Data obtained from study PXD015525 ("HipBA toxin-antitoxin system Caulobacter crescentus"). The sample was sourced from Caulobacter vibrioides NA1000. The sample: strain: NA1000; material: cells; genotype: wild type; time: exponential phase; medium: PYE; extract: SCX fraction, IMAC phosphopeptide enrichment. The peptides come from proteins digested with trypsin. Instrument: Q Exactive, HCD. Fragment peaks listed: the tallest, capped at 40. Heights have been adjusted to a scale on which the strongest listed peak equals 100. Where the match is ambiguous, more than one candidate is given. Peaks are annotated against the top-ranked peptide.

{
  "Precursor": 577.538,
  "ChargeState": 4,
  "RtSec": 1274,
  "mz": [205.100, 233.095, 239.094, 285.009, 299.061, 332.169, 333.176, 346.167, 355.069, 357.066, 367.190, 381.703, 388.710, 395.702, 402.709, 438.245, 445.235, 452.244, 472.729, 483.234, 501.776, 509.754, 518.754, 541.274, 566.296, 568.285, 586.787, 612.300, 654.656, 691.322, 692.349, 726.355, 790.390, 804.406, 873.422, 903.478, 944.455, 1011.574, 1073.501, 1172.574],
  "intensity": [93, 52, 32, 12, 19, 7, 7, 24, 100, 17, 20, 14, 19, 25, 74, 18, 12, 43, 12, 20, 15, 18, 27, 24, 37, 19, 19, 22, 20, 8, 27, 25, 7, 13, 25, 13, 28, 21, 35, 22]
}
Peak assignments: 333.176 = y3 +ADK, 541.274 = y5 +HA, 612.300 = y6 +A, 726.355 = y7 +N, 873.422 = y8 +F, 944.455 = y9 +A, 472.729 = y9^2, 1073.501 = y10 +E, 1172.574 = y11 +V, 586.787 = y11^2, 654.656 = y19^3, 692.349 = y20^3 +L, 233.095 = b2 +TM, 483.234 = b9^2, 518.754 = b10^2 +A, 346.167 = b10^3, 568.285 = b11^2 +V, 509.754 = b10-18^2, 205.100 = a2
Candidate: TMLGGPRDHAVVEAFNAHAADK
Estimated probability: 99%
Mods: none
Molecular formula: C99H155N31O31S
Protein match: S-adenosylmethionine-dependent methyltransferase (CCNA_00065, A0A0H3C5V4)
Species: Caulobacter vibrioides